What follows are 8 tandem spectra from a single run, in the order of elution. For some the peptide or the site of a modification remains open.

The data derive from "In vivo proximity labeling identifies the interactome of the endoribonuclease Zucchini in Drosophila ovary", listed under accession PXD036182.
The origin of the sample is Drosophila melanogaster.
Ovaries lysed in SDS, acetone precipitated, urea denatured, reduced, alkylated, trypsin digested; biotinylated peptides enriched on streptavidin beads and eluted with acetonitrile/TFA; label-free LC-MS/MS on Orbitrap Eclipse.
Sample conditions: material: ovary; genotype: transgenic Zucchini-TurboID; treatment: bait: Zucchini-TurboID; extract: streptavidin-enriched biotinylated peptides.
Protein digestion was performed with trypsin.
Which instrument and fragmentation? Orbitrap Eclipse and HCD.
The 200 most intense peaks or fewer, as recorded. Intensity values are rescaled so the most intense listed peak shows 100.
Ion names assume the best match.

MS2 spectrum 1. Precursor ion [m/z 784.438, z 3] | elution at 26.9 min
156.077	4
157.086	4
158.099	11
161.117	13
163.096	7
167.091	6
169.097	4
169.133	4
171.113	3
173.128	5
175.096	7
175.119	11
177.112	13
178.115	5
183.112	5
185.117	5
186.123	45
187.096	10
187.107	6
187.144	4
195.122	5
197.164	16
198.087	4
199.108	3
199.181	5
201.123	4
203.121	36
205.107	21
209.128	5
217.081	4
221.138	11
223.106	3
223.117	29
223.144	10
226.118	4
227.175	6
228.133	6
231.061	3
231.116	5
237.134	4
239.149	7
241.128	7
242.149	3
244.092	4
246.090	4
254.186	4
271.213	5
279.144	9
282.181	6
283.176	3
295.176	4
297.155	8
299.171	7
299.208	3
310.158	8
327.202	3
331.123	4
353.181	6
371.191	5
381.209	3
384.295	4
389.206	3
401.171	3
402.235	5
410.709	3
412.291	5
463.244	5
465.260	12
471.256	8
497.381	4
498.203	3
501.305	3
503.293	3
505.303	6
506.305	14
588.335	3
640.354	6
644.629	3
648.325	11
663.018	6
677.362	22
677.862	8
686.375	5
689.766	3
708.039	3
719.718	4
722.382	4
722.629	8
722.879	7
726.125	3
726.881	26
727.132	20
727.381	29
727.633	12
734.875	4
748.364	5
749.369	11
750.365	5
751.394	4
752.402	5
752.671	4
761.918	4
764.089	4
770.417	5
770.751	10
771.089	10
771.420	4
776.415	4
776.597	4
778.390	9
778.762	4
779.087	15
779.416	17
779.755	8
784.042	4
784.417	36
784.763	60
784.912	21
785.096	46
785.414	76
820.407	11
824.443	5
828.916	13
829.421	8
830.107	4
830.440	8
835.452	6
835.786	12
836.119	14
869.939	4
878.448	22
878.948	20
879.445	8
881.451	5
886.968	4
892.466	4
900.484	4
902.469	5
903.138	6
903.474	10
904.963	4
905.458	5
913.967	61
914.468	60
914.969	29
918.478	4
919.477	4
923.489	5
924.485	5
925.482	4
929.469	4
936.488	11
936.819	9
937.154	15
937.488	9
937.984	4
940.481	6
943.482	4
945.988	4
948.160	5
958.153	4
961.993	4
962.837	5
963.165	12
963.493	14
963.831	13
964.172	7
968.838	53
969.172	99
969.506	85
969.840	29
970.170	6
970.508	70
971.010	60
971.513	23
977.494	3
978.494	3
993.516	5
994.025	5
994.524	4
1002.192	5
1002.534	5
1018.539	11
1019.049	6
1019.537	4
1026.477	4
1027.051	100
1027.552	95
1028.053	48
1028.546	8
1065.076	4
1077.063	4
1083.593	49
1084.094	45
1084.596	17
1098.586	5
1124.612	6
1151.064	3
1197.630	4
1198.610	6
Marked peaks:
175.119,y1
503.293,y5
640.354,y6
677.362,y13^2+
734.875,y14^2+
778.390,y15^2+
828.916,y16^2+
878.448,y17^2+
913.967,y18^2+
1027.051,y20^2+
1083.593,y21^2+
299.208,b2
412.291,b3
820.407,y16-NH3^2+
869.939,y17-NH3^2+
904.963,y18-H2O^2+
905.458,y18-NH3^2+
961.993,y19-NH3^2+
1018.539,y20-NH3^2+
282.181,b2-NH3
254.186,b4-H2O^2+
271.213,a2
384.295,a3
778.762,parent-NH3^3+
228.133,internal-GAV
677.862,y13^2+ isotope
829.421,y16^2+ isotope
878.948,y17^2+ isotope
879.445,y17^2+ 2nd isotope
914.468,y18^2+ isotope
914.969,y18^2+ 2nd isotope
1019.049,y20-NH3^2+ isotope
1027.552,y20^2+ isotope
1028.053,y20^2+ 2nd isotope
1028.546,y20^2+ 3rd isotope
1084.094,y21^2+ isotope
1084.596,y21^2+ 2nd isotope
Rank 1: K(cam)LLIAVTSDRGLC(cam)GAVHTGVAR, very weak, 35%; or something else, moderate, 65%

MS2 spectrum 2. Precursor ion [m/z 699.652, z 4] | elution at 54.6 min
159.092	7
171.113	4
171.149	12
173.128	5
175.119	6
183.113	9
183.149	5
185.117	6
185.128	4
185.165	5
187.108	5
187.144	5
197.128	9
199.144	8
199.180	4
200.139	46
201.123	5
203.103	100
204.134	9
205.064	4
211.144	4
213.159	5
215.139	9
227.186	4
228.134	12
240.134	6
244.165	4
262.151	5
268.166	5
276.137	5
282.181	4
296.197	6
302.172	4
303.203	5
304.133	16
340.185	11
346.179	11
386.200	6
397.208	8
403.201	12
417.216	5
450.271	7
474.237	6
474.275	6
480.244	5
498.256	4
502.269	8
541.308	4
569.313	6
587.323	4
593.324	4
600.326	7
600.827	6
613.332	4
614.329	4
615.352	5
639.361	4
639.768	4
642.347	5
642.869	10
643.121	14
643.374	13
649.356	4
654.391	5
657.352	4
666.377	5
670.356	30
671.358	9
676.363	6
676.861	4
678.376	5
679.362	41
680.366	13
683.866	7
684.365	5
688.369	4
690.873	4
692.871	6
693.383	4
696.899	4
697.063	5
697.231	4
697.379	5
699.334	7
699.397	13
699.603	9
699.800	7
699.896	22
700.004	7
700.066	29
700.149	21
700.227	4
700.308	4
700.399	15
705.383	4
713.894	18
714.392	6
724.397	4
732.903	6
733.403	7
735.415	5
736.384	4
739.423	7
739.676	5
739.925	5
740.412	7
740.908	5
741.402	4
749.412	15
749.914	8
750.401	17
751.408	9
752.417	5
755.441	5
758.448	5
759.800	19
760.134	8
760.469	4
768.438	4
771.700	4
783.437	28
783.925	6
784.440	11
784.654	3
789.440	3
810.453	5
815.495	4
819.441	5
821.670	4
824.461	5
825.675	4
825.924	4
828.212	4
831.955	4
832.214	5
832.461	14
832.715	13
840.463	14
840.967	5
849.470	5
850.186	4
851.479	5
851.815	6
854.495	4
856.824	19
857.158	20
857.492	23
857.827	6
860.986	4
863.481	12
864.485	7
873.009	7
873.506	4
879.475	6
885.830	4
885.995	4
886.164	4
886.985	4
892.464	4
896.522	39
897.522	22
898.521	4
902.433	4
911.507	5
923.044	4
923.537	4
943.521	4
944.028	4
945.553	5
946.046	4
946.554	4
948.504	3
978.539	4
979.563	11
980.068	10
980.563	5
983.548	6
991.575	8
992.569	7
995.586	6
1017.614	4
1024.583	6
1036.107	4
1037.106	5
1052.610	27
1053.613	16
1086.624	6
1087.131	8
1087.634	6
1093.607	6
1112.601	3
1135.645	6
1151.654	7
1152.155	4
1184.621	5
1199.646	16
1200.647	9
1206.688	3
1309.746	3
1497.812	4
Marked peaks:
175.119,y1
679.362,y7
340.185,y7^2+
750.401,y8
863.481,y9
991.575,y10
815.495,y15^2+
873.009,y16^2+
979.563,y18^2+
1036.107,y19^2+
1086.624,y20^2+
856.824,y24^3+
642.869,y24^4+
228.134,b2
676.363,b12^2+
732.903,b13^2+
724.397,b13-NH3^2+
200.139,a2
268.166,internal-IPG
282.181,internal-LAP
397.208,internal-PGIE
498.256,internal-PGIET
643.121,y24^4+ isotope
643.374,y24^4+ 2nd isotope
676.861,b12^2+ isotope
680.366,y7 isotope
733.403,b13^2+ isotope
751.408,y8 isotope
752.417,y8 2nd isotope
857.158,y24^3+ isotope
857.492,y24^3+ 2nd isotope
857.827,y24^3+ 3rd isotope
864.485,y9 isotope
873.506,y16^2+ isotope
980.068,y18^2+ isotope
980.563,y18^2+ 2nd isotope
992.569,y10 isotope
1087.131,y20^2+ isotope
1087.634,y20^2+ 2nd isotope
Rank 1: NIPGIETINVDK(cam)LNLLKLAPGGHVGR, very weak, 30%; or something else, moderate, 70%

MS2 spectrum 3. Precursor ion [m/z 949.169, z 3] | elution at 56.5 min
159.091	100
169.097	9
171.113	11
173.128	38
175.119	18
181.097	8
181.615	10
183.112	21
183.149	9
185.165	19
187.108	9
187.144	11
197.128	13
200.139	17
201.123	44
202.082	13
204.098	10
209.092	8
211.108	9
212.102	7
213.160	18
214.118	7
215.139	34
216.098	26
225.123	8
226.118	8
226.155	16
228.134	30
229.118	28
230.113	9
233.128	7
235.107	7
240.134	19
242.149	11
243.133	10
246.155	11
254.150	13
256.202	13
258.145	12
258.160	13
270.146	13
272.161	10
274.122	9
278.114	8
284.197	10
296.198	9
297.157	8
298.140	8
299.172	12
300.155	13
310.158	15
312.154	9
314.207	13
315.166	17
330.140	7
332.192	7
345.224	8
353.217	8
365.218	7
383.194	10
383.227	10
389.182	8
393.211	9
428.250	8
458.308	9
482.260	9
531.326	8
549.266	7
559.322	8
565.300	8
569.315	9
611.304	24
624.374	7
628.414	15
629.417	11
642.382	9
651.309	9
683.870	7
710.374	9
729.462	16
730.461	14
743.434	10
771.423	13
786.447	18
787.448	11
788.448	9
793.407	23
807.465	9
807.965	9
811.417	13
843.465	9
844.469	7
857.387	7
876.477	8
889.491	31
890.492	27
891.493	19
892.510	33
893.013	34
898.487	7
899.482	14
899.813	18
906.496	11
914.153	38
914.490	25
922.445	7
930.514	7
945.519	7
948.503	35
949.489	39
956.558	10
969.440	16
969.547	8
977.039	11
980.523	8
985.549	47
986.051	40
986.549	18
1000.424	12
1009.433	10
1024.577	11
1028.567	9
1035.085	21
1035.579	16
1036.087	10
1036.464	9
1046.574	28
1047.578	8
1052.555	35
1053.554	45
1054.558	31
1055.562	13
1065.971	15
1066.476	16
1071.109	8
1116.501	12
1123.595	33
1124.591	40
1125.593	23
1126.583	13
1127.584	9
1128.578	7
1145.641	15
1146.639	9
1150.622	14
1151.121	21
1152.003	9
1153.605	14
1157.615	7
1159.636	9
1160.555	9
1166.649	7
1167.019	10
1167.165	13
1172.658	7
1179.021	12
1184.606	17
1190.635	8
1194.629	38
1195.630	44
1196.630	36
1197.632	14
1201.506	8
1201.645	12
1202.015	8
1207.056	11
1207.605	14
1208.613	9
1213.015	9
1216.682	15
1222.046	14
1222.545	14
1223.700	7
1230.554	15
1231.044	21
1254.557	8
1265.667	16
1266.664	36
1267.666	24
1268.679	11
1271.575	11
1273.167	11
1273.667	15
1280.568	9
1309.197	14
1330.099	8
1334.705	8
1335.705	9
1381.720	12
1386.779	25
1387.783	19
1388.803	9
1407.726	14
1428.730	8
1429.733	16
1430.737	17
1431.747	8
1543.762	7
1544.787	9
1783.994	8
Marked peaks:
332.192,y4
531.326,y6
876.477,y9
1046.574,y11
1145.641,y12
1216.682,y13
1386.779,y15
743.434,y16^2+
807.465,y18^2+
892.510,y20^2+
985.549,y21^2+
1035.085,y22^2+
1150.622,y24^2+
1273.167,y27^2+
229.118,b2
300.155,b3
187.108,y2-NH3
258.145,y3-NH3
315.166,y4-NH3
977.039,y21-NH3^2+
211.108,b2-H2O
857.387,b9-H2O
201.123,a2
272.161,a3
216.098,internal-AGS
228.134,internal-GLG
242.149,internal-LGA
284.197,internal-LAV
299.172,internal-GLGA
159.091,Imm-W
807.965,y18^2+ isotope
893.013,y20^2+ isotope
986.051,y21^2+ isotope
986.549,y21^2+ 2nd isotope
1035.579,y22^2+ isotope
1036.087,y22^2+ 2nd isotope
1047.578,y11 isotope
1146.639,y12 isotope
1151.121,y24^2+ isotope
1273.667,y27^2+ isotope
1387.783,y15 isotope
Rank 1: VEAGSTC(cam)AVWGLGAVGLAVGLGC(cam)KKAGAGK isolated at M+1, strong, 90%
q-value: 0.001

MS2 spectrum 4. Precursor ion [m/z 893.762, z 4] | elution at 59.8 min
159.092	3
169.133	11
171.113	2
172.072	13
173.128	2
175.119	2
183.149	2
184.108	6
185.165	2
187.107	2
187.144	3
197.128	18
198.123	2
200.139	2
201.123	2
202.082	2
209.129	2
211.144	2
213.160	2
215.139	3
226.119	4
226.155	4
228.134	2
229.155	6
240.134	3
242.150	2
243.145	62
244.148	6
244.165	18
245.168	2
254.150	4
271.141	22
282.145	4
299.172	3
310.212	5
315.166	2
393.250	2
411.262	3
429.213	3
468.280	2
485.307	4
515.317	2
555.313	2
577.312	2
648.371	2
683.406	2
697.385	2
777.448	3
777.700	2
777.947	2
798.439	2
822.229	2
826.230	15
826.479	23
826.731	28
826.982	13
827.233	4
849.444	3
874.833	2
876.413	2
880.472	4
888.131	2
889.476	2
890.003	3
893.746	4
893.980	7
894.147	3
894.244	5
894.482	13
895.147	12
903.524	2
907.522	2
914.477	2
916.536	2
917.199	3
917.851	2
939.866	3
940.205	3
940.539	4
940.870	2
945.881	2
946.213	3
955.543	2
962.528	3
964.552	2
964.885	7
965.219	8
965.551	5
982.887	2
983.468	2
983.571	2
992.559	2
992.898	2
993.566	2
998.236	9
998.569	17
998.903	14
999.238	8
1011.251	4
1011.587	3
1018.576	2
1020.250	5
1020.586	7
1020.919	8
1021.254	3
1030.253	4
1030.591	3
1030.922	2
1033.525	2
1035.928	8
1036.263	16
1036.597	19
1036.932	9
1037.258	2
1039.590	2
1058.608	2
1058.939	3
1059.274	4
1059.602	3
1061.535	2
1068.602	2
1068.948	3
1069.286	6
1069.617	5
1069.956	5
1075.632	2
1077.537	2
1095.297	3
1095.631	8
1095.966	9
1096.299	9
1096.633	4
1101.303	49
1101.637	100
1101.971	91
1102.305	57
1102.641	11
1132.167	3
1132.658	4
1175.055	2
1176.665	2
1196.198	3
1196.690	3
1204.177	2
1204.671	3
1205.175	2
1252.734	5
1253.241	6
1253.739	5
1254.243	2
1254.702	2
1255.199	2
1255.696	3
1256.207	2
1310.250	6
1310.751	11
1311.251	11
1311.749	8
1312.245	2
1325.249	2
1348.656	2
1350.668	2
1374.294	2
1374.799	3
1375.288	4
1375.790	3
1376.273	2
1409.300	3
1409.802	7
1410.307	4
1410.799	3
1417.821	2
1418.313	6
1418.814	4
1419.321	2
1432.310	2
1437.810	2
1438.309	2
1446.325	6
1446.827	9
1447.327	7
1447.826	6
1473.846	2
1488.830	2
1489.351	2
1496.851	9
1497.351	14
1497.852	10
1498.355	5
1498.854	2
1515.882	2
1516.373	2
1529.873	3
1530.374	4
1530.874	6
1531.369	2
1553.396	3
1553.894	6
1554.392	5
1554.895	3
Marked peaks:
244.165,y2
485.307,y4
697.385,y6
907.522,y8
1132.167,y19^2+
1196.198,y20^2+
1252.734,y21^2+
1310.250,y22^2+
1374.294,y23^2+
916.536,y23^3+
1417.821,y24^2+
1446.325,y25^2+
964.552,y25^3+
1496.851,y26^2+
998.236,y26^3+
1553.396,y27^2+
1035.928,y27^3+
1101.303,y29^3+
826.230,y29^4+
172.072,b1
271.141,b2
226.155,y2-H2O
468.280,y4-NH3
1409.300,y24-NH3^2+
1437.810,y25-NH3^2+
243.145,a2
169.133,internal-VP-CO
183.149,internal-PI-CO
185.165,internal-VI-CO
187.144,internal-IT-CO
197.128,internal-VP
200.139,internal-NI-CO
211.144,internal-PI
213.160,internal-VI
215.139,internal-IT
228.134,internal-NI
242.150,internal-LQ
310.212,internal-PVI
411.262,internal-PVIT
555.313,internal-PVITGS
244.148,a2 isotope
245.168,y2 isotope
826.479,y29^4+ isotope
826.731,y29^4+ 2nd isotope
826.982,y29^4+ 3rd isotope
964.885,y25^3+ isotope
965.219,y25^3+ 2nd isotope
965.551,y25^3+ 3rd isotope
998.569,y26^3+ isotope
998.903,y26^3+ 2nd isotope
999.238,y26^3+ 3rd isotope
1036.263,y27^3+ isotope
1036.597,y27^3+ 2nd isotope
1036.932,y27^3+ 3rd isotope
1101.637,y29^3+ isotope
1101.971,y29^3+ 2nd isotope
1102.305,y29^3+ 3rd isotope
1196.690,y20^2+ isotope
1253.241,y21^2+ isotope
1253.739,y21^2+ 2nd isotope
1254.243,y21^2+ 3rd isotope
1310.751,y22^2+ isotope
1311.251,y22^2+ 2nd isotope
1311.749,y22^2+ 3rd isotope
1374.799,y23^2+ isotope
1409.802,y24-NH3^2+ isotope
1410.307,y24-NH3^2+ 2nd isotope
1410.799,y24-NH3^2+ 3rd isotope
1438.309,y25-NH3^2+ isotope
1446.827,y25^2+ isotope
1447.327,y25^2+ 2nd isotope
1447.826,y25^2+ 3rd isotope
1497.351,y26^2+ isotope
1497.852,y26^2+ 2nd isotope
1498.355,y26^2+ 3rd isotope
1553.894,y27^2+ isotope
1554.392,y27^2+ 2nd isotope
1554.895,y27^2+ 3rd isotope
Rank 1: (cam)-NVPVITGSKDLQNVNITLRILYRPIPDQLPK, strong, 85%; or something else, very weak, 15%
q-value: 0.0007

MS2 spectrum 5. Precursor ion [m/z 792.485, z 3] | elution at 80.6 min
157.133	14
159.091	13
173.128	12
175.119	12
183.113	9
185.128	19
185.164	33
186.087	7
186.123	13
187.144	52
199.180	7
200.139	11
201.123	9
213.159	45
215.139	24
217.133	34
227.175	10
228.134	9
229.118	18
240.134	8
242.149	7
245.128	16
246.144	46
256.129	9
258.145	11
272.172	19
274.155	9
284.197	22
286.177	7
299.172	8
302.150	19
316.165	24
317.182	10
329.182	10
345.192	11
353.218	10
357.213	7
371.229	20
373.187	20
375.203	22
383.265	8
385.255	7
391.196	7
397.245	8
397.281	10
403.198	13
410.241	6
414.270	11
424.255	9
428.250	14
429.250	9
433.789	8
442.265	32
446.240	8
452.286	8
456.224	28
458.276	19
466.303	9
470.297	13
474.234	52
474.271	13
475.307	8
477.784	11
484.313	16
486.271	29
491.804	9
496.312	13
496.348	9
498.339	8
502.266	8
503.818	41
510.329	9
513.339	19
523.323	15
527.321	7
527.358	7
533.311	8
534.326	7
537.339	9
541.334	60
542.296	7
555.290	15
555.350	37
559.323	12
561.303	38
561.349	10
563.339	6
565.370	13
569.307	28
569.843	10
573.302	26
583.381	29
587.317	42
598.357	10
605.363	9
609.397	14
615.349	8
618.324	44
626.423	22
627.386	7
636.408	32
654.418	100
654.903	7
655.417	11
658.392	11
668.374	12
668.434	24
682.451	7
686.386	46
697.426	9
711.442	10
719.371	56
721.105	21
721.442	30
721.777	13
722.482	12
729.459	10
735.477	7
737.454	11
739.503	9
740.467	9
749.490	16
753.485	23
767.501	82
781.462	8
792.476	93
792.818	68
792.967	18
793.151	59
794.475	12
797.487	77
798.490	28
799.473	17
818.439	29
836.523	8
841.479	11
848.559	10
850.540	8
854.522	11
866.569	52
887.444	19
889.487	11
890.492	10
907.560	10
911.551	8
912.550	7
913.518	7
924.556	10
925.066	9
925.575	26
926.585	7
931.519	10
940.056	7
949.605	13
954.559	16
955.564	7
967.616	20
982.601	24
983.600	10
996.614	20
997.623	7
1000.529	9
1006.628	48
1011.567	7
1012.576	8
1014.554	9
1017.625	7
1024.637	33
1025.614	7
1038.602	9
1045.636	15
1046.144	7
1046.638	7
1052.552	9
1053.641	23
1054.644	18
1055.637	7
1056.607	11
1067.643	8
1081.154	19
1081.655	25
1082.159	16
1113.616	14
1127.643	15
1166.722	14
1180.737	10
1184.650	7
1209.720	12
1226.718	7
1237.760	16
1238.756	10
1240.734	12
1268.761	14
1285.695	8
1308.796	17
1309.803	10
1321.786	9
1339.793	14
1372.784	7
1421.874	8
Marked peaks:
175.119,y1
272.172,y2
385.255,y3
498.339,y4
627.386,y5
740.467,y6
797.487,y7
982.601,y8
491.804,y8^2+
1053.641,y9
527.321,y9^2+
1166.722,y10
1237.760,y11
1308.796,y12
654.903,y12^2+
1421.874,y13
711.442,y13^2+
1045.636,y19^2+
1081.154,y20^2+
721.105,y20^3+
215.139,b2
286.177,b3
841.479,b8
954.559,b9
477.784,b9^2+
1067.643,b10
534.326,b10^2+
569.843,b11^2+
1209.720,b12
605.363,b12^2+
697.426,b14^2+
781.462,b15-NH3^2+
187.144,a2
721.442,y20^3+ isotope
721.777,y20^3+ 2nd isotope
798.490,y7 isotope
955.564,b9 isotope
983.600,y8 isotope
1046.144,y19^2+ isotope
1046.638,y19^2+ 2nd isotope
1054.644,y9 isotope
1081.655,y20^2+ isotope
1082.159,y20^2+ 2nd isotope
1238.756,y11 isotope
1309.803,y12 isotope
Rank 1: TIAGKEQLLIAAIAK(cam)GLEIIPR, moderate, 70%; or something else, very weak, 30%

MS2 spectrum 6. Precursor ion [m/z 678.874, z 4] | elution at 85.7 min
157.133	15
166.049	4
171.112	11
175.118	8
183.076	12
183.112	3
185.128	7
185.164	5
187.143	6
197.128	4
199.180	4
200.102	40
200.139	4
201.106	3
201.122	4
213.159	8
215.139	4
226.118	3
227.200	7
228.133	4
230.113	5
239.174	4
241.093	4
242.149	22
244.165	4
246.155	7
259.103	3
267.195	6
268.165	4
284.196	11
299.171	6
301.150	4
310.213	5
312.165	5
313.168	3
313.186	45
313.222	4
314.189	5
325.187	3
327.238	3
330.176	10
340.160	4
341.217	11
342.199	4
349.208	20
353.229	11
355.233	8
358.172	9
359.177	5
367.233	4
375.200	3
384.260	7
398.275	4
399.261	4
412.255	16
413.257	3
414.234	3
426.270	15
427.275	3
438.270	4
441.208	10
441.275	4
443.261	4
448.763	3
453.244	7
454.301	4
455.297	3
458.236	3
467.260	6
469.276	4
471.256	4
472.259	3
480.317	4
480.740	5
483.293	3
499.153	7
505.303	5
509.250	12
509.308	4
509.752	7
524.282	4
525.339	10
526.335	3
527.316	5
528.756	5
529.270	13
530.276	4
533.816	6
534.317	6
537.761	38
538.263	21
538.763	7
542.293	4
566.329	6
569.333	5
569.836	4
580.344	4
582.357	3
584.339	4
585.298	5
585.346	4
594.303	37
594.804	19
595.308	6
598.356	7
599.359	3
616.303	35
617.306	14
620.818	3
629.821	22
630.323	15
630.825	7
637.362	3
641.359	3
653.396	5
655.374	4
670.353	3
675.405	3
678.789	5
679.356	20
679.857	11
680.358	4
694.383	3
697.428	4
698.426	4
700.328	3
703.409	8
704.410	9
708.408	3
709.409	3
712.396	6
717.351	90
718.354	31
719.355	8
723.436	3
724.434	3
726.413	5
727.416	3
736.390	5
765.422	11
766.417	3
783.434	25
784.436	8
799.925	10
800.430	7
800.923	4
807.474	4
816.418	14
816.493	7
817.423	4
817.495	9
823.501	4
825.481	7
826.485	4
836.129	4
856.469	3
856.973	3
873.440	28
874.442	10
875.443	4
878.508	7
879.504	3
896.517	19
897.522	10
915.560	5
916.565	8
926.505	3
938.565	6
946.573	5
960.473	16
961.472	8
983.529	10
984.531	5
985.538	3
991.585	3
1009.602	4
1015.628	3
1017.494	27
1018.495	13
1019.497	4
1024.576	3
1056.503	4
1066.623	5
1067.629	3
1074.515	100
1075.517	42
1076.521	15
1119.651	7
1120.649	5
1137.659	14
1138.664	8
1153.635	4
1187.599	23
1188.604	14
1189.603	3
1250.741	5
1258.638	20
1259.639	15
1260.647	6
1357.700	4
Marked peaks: none made
Rank 1: none found

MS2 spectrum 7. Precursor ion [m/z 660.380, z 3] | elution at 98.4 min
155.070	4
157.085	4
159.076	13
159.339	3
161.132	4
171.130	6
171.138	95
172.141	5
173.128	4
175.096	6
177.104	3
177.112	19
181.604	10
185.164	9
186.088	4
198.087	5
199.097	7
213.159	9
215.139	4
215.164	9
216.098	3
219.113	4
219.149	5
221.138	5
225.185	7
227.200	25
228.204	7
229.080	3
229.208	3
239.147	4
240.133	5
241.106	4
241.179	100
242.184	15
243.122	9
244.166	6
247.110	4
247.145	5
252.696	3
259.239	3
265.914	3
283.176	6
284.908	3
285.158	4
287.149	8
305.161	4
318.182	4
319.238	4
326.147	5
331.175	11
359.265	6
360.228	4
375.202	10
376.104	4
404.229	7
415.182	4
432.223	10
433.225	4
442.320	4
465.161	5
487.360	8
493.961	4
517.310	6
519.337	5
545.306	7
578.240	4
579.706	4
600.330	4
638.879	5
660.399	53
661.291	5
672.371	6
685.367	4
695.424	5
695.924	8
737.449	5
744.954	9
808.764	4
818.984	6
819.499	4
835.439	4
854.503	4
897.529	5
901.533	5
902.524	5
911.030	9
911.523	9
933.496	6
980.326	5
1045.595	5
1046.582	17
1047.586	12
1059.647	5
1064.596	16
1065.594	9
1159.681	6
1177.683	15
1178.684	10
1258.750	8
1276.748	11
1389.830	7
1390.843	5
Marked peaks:
359.265,y3
487.360,y4
901.533,y7
1064.596,y8
1177.683,y9
1276.748,y10
638.879,y10^2+
1389.830,y11
695.424,y11^2+
744.954,y12^2+
911.030,y16^2+
159.076,b2
216.098,b3
213.159,y2-H2O
1046.582,y8-H2O
1159.681,y9-H2O
1258.750,y10-H2O
902.524,y16-NH3^2+
198.087,b3-H2O
326.147,b5-H2O
685.367,b8-H2O
186.088,internal-GGA
318.182,internal-AFV
360.228,internal-FVL
375.202,internal-GAFV
415.182,internal-DE(cam)I
465.161,internal-YDE(cam)
695.924,y11^2+ isotope
1047.586,y8-H2O isotope
1065.594,y8 isotope
1178.684,y9 isotope
1390.843,y11 isotope
Rank 1: GTGGAFVLVLYDE(cam)IKKVL, very weak, 30%; or GTGGAFVLVLYD(cam)EIKKVL, very weak, 30%; or GTGGAFVLVLYDEIK(cam)KVL, very weak, 10%; or something else, very weak, 30%
The peaks do not settle the modification site.

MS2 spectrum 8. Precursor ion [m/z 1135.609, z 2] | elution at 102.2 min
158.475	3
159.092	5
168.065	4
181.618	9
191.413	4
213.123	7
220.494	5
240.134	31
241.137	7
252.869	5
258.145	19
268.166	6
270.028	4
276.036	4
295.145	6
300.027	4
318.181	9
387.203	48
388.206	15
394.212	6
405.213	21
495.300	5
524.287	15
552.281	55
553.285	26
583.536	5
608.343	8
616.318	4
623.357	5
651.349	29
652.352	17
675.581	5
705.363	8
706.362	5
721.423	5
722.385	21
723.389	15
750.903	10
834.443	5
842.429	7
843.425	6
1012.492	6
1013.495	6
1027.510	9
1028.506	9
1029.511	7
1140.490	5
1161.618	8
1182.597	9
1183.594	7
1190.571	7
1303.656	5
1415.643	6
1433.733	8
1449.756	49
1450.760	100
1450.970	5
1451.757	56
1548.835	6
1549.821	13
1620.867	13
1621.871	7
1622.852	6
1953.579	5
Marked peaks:
608.343,y5
721.423,y6
1012.492,y8
1182.597,y10
1449.756,y13
1548.835,y14
258.145,b2
405.213,b3
552.281,b4
651.349,b5
722.385,b6
240.134,b2-H2O
387.203,b3-H2O
524.287,a4
623.357,a5
268.166,internal-AVP
295.145,internal-FF
318.181,internal-FVA
394.212,internal-FFV
241.137,b2-H2O isotope
388.206,b3-H2O isotope
553.285,b4 isotope
652.352,b5 isotope
723.389,b6 isotope
1013.495,y8 isotope
1183.594,y10 isotope
Rank 1: (cam)-LSFFVAVPAVGLC(cam)MLNAYLK, moderate, 75%; or something else, very weak, 25%